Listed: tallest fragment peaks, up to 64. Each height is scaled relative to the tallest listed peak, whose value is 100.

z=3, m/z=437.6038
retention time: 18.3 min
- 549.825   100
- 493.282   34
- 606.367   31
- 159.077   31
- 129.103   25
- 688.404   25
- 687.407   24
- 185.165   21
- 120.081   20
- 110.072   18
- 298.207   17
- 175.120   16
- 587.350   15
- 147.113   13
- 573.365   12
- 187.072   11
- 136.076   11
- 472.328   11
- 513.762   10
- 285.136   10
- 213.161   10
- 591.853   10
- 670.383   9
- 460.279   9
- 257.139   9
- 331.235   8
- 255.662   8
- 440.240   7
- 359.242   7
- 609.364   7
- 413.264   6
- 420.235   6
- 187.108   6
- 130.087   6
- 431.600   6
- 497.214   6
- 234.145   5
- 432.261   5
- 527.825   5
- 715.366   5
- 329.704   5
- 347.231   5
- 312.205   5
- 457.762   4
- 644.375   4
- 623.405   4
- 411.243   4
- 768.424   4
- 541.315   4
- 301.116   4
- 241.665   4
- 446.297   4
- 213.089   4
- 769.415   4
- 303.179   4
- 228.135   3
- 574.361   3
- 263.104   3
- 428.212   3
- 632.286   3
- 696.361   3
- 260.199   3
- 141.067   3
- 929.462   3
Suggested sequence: RKGAPLTDLALR
Est. probability: 0.98
Theoretical neutral mass: 1309.7830 Da
Share of listed intensity explained: 21%
Bond coverage: 7 of 11
Protein's organism: Nitratidesulfovibrio vulgaris
Neutral mass: 1309.790 Da
Stretches of unproven order: R1-A4, A10-L11
Fragment matches: 606.367: b6-NH3, 688.404: y6, 175.120: y1, 587.350: y5, 472.328: y4, 670.383: y6-H2O, 255.662: b5++, 359.242: y3, 413.264: b4, 431.600: prec-H2O+++, 312.205: b6++, 623.405: b6
Probably mixed in: DANLEALK, charge 2, m/z 437.24; its peaks: 147.113: y1, 187.072: b2, 260.199: y2, 301.116: b3, 331.235: y3, 460.279: y4, 573.365: y5, 687.407: y6

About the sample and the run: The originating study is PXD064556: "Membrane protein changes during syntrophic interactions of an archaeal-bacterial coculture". Species listed for the study: Nitratidesulfovibrio vulgaris str. Hildenborough and Methanococcus maripaludis S2. The sample: material: whole cells; medium: CCMA medium, anaerobic, 37 °C; time: stationary phase. enzyme=trypsin. MS/MS on Orbitrap Exploris 480, fragmentation by HCD.